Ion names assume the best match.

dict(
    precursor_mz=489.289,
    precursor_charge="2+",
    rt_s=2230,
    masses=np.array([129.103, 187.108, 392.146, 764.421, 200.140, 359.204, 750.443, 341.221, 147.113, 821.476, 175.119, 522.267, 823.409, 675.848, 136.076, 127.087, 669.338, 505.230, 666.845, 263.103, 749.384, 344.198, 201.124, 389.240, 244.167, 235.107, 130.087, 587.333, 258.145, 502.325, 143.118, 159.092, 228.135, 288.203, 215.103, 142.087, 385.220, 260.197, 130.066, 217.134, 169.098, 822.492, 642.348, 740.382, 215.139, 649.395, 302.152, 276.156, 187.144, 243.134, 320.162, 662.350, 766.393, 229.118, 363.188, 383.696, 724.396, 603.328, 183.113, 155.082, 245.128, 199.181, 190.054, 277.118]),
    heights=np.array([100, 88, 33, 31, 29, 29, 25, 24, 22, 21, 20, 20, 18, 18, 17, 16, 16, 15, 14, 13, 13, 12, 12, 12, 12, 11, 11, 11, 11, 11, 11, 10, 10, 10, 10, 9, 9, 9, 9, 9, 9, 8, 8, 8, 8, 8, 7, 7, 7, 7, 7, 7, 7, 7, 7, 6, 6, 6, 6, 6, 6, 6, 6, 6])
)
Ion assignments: a1 (129.103) | y1-NH3 (130.087) | y1 (147.113) | a2 (200.140) | b2 (228.135) | y2-H2O (258.145) | y2 (276.156) | AFT-H2O internal (302.152) | AFT internal (320.162) | y3 (389.240) | y4 (502.325) | y6 (750.443) | y7 (821.476)
Plausible peptides:
- [+57.0215]-VAFTLLEK | 85%
- none of these | 15%
Modified residues: carbamidomethylation on the N-terminus
Monoisotopic mass: 976.5593 Da
Backbone bonds with an ion: 6 of 7
Protein match: Synaptobrevin homolog YKT6 (YKT6, O15498)
Protein positions: 89-96

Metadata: Sampled organism(s): Homo sapiens. Sample conditions: material: lens fiber cells; extract: urea-insoluble fraction. Cleavage enzyme: trypsin. Which instrument and fragmentation? Q Exactive and HCD.